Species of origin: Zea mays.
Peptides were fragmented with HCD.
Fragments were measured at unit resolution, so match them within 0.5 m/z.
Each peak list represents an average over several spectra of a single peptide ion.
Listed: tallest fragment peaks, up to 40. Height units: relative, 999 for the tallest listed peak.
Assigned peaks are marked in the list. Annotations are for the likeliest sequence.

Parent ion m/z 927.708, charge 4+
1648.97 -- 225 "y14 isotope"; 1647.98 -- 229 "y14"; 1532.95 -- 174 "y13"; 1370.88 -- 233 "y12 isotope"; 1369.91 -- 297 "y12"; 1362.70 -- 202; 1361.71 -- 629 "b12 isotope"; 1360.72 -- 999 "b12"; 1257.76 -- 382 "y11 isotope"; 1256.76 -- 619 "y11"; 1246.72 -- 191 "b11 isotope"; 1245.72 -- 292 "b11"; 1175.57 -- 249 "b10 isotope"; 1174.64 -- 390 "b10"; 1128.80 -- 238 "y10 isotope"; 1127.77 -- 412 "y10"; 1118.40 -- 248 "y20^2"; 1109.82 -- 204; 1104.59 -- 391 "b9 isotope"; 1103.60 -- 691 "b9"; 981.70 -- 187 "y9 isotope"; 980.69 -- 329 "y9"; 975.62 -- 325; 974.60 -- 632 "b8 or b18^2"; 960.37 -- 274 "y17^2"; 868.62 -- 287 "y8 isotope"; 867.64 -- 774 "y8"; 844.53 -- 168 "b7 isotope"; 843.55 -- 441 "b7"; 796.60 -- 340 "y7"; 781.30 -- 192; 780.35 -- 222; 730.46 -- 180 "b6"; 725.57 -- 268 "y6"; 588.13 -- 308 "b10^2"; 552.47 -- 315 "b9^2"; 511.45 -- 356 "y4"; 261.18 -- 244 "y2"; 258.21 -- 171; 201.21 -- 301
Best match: DTEIRDLMEAADIDNSGTIDYIEFIAATLHLNK (near certain)
Modified residues: none; Formula: C161H255N41O57S; Share of listed intensity explained: 88%; Order not shown by the fragments: D1-D6, M8-E9, D14-S16, G17-I19, T28-L29, H30-L31, N32-K33